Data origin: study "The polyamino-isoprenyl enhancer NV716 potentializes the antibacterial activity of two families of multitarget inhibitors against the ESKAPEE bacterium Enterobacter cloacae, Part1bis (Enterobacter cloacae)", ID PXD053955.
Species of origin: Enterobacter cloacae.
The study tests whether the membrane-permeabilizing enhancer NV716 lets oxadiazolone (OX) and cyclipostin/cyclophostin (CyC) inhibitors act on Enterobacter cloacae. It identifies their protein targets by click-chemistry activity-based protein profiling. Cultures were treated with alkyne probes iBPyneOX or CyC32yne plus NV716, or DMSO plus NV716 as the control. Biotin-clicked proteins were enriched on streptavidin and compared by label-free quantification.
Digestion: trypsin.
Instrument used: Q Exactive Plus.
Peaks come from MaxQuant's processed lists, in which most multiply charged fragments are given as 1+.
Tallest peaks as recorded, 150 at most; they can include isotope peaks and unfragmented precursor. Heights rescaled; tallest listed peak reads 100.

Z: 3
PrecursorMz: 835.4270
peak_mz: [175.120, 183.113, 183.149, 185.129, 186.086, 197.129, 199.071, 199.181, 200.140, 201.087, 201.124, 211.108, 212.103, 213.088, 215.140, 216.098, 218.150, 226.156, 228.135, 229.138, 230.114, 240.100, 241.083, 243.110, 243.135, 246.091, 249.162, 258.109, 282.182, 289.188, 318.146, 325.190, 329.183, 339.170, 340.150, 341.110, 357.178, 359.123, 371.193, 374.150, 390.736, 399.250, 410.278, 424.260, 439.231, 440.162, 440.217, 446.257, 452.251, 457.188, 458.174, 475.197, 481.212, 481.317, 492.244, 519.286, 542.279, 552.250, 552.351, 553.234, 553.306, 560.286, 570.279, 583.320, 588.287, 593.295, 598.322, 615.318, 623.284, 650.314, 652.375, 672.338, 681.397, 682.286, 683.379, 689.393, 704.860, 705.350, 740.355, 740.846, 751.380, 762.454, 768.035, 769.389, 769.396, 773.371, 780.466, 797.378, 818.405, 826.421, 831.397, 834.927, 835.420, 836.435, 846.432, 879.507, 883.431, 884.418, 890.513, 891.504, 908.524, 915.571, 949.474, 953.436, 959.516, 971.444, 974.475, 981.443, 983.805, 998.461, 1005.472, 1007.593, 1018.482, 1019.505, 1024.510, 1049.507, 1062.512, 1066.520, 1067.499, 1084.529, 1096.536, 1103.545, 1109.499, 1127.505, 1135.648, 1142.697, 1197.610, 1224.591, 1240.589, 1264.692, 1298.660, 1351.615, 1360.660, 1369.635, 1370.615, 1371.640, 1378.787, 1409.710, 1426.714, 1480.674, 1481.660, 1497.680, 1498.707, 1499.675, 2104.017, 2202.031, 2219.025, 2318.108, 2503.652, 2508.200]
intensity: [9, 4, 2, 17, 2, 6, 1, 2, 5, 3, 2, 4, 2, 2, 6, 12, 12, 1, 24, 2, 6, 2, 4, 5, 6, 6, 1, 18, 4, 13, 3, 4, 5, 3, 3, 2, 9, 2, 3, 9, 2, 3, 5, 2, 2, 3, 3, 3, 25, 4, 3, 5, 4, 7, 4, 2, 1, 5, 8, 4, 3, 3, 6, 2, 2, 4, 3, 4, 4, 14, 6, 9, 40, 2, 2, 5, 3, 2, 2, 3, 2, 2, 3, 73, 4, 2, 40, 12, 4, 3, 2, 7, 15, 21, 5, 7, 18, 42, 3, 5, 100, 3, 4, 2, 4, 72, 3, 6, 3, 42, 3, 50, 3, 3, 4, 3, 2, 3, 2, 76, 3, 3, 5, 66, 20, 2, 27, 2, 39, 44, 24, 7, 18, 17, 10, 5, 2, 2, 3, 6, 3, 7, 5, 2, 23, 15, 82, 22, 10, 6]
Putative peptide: KPLAAAEVQVQEIEDNPGYYAAK
Certainty: high, 99%
Mods: none
Cleavages seen: 19 of 22
Precursor neutral mass: 2503.259 Da
Peak assignments: 908.524 [b9], 769.389 [y7], 1127.505 [y10], 1007.593 [b10], 1264.692 [b12], 998.461 [y9], 780.466 [b8], 681.397 [b7], 1240.589 [y11], 452.251 [y4], 228.135 [internal VQ], 1135.648 [b11], 883.431 [y8], 258.109 [internal QE], 1369.635 [y12], 185.129 [internal LA], 289.188 [y3], 218.150 [y2], 357.178 [internal EVQ], 672.338 [y6], 552.351 [b6], 1497.680 [y13], 481.317 [b5], 1351.615 [y12-18], 981.443 [y9-17], 197.129 [b4-17^2+], 1480.674 [y13-17], 243.135 [internal EI], 230.114 [internal QE-28], 215.140 [internal EI-28], 200.140 [y2-18], 552.250 [internal PGYYA], 1109.499 [y10-18], 891.504 [b9-17], 410.278 [b4], 689.393 [b13^2+], 615.318 [y5], 282.182 [internal PLA], 481.212 [internal PGYY], 623.284 [internal PGYYAA], 201.087 [internal AE], 318.146 [internal PGY], 339.170 [internal EVQ-18], 371.193 [internal QEI], 890.513 [b9-18], 446.257 [b9-17^2+], 762.454 [b8-18], 229.138 [internal VQ 13C], 341.110 [internal EDN-18], 359.123 [internal EDN], 424.260 [internal PLAAA], 390.736 [b8^2+], 240.100 [internal QE-18], 201.124 [y2-17], 212.103 [internal NP], 226.156 [b2]